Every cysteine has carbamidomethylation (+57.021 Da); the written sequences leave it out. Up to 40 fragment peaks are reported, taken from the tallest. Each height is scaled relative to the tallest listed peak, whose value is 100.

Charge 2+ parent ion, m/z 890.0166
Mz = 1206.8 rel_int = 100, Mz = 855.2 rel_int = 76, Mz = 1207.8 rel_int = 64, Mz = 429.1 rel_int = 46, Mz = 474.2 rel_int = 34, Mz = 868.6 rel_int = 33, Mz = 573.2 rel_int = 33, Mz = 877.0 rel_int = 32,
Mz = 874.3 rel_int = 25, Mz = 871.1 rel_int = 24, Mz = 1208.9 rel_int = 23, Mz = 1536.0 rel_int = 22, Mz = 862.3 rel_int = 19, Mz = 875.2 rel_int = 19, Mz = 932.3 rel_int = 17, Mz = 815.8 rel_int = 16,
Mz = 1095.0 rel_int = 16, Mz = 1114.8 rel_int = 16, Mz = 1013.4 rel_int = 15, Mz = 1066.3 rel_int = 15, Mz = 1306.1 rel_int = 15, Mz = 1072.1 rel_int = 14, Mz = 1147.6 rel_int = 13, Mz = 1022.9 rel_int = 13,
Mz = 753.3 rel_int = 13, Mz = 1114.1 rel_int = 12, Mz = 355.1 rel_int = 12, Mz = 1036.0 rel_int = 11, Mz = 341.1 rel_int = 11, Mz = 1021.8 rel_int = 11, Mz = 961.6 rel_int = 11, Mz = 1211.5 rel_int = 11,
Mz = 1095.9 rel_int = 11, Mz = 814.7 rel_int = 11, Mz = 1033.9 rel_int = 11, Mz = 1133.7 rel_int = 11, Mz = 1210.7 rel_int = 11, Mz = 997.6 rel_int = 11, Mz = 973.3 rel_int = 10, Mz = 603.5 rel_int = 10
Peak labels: y11 = 1206.8; y12 +V = 1306.1; b4 = 474.2; b5 +V = 573.2; b11 = 1210.7; b14 +LLV = 1536.0; y11 13C = 1207.8
Candidate: [Carbamyl]-TSLEVPEINALLLVPK [35%] or none of these [65%]
Observed mass: 1778.019 Da

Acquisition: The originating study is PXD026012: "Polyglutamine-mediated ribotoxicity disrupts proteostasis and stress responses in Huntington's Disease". Species in the dataset: Homo sapiens and Mus musculus. Polysome or detergent-resistant aggregate proteins precipitated with methanol-chloroform, reduced, alkylated and trypsin digested in urea. Peptides were separated by nanoLC on a C18 EASY-Spray column and analysed by data-dependent MS/MS on a Q Exactive Plus or Orbitrap Elite. Conditions of this sample: method: CID, ion trap MS/MS peak list (MaxQuant). The protein sample was treated with trypsin for digestion. Fragment tolerance: 0.5 m/z.